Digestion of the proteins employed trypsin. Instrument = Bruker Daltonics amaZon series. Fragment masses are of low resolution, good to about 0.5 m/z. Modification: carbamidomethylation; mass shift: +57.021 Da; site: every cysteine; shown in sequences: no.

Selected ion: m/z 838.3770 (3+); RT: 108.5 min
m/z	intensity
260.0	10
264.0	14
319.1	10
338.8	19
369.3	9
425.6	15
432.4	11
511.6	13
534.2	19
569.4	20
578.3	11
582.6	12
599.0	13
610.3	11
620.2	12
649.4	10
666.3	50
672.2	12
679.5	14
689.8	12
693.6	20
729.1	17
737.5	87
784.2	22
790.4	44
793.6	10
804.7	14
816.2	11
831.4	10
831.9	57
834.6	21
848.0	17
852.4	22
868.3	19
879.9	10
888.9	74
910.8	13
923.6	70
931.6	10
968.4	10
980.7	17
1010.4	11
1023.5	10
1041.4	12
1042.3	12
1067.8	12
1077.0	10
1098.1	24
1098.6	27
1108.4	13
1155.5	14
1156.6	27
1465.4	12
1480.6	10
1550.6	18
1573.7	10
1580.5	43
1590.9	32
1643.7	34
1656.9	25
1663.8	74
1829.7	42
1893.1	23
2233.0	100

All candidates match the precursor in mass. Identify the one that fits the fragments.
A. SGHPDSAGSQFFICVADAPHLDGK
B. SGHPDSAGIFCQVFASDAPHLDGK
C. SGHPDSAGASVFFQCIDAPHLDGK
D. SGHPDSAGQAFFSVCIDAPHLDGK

Answer: A

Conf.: confident, 99%
Interpreted peaks: 319.1 = y3, 369.3 = y7 2+, 432.4 = y4, 569.4 = y5, 649.4 = y6-NH3, 666.3 = y6, 737.5 = y7, 831.4 = b16 2+, 834.6 = y8-H2O, 852.4 = y8, 879.9 = b17-H2O 2+, 888.9 = b17 2+, 923.6 = y9, 931.6 = y17 2+, 1010.4 = y19 2+, 1041.4 = b20 2+, 1098.1 = b21 2+, 1155.5 = b22 2+, 1590.9 = b15, 1643.7 = b16-H2O